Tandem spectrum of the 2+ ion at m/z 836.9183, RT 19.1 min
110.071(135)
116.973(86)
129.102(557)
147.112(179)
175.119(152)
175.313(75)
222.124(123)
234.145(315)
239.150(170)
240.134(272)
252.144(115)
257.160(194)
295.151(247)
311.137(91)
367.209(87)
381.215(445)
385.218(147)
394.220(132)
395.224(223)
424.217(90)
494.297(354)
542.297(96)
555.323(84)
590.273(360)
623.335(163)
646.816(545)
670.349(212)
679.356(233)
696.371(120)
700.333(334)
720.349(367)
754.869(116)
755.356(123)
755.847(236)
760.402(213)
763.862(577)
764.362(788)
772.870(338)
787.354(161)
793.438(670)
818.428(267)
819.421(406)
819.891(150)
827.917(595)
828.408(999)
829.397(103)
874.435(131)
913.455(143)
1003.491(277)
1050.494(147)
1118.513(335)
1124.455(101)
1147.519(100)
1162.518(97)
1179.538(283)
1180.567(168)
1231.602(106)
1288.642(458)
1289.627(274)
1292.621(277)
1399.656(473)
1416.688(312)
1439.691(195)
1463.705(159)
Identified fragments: {"immonium H": 110.071, "y1-H2O": 129.102, "y1": 147.112, "y2": 234.145, "b2-H2O": 239.150, "b2-NH3": 240.134, "b2": 257.160, "b3-H2O": 367.209, "y3": 381.215, "b3": 385.218, "y4": 494.297, "b5": 555.323, "b10(2+)": 590.273, "y5": 623.335, "b11(2+)": 646.816, "b6": 670.349, "y12-NH3(2+)": 700.333, "b12(2+)": 720.349, "b13-H2O(2+)": 754.869, "b13-NH3(2+)": 755.356, "y6": 760.402, "b13(2+)": 763.862, "y13-NH3(2+)": 764.362, "y13(2+)": 772.870, "prec-H2O(2+)": 827.917, "prec-NH3(2+)": 828.408, "y7": 874.435, "y8": 1003.491, "b9": 1050.494, "y9": 1118.513, "b10-NH3": 1162.518, "b10": 1179.538, "y10": 1231.602, "b11": 1292.621, "y12-NH3": 1399.656, "y12": 1416.688, "b12": 1439.691}
Sequence: KQQGLDENHELFSK
Certainty: 99%
Calculated mass: 1671.8216 Da
Mass error: +0.2 ppm
Backbone bonds with an ion: 13 of 13
Precursor neutral mass: 1671.822 Da
Residues whose order the peaks leave open: none

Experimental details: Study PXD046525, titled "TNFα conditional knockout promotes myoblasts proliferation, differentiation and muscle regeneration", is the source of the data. Organism of origin: Mus musculus. Conditions of this sample: material: primary myoblasts; genotype: floxed control (Tnf flox); time: 2 days differentiation; extract: nuclear protein fraction. The proteins were cleaved with trypsin. The fragmentation method was HCD, and the measurements were made on Orbitrap Exploris 480.